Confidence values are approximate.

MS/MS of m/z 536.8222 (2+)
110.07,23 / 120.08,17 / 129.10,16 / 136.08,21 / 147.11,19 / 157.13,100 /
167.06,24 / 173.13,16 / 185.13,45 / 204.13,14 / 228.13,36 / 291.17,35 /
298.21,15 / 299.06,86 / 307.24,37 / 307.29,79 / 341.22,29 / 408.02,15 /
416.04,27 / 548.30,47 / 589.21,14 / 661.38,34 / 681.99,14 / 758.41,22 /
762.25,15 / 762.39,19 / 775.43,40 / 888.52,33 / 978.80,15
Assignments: y(1) (147.11), y(2) (204.13), y(3) (291.17), y(6) (548.30), y(7) (661.38), y(8) (775.43), y(9) (888.52), b(2) (185.13), b(3) (298.21), y(1)-H2O (129.10), y(8)-NH3 (758.41), a(2) (157.13), int(LN) (228.13), int(ILN) (341.22)
Interpretation: AILNIASVSGK
Conf.: firm
Modified residues: none
Monoisotopic mass: 1071.6288 Da
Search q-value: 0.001
Precursor neutral mass: 1071.630 Da
Order not fixed by the main ion series: A1-I2, A6-V8

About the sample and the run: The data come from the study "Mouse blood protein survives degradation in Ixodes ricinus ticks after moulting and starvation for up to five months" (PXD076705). Material from Ixodes ricinus was analysed. Sample conditions: material: whole tick protein extract (pooled ticks). The digest was prepared with trypsin. The fragmentation method was HCD, and the measurements were made on Q Exactive HF.